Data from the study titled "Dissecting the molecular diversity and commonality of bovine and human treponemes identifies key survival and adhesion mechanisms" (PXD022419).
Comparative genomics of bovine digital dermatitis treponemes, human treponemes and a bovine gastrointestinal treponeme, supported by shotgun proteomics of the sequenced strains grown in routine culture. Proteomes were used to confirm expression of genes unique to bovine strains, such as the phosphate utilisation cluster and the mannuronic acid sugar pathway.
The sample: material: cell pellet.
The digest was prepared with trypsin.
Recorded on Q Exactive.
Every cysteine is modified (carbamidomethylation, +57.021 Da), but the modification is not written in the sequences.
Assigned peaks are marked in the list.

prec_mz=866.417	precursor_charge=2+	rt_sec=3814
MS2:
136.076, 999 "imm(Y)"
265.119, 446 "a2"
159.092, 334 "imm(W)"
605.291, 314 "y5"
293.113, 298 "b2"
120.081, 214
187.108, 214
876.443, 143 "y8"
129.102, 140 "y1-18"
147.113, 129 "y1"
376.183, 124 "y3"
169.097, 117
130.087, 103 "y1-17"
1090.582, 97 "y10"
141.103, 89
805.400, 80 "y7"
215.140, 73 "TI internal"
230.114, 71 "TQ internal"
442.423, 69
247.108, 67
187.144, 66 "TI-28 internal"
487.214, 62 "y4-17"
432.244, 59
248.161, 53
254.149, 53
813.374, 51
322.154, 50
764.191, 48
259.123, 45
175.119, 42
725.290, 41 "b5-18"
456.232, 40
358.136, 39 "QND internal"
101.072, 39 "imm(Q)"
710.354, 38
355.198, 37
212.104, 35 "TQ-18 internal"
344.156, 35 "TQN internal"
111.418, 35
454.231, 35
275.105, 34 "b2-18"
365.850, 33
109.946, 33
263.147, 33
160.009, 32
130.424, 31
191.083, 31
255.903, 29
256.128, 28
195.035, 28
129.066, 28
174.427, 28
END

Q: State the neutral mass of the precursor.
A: That works out to 1730.819 Da: (m/z − 1.00728) × 2.

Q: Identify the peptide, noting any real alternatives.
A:
  EYYWTIASITQNDK: near certain

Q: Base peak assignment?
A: m/z 136.076 = imm(Y); the immonium ion of tyrosine.

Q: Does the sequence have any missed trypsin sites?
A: No site was missed.

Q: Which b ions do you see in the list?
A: b2.

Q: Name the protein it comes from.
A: FecR domain-containing protein (FUT82_09700, A0A0B7GVK9, Treponema phagedenis), residues 478 to 491.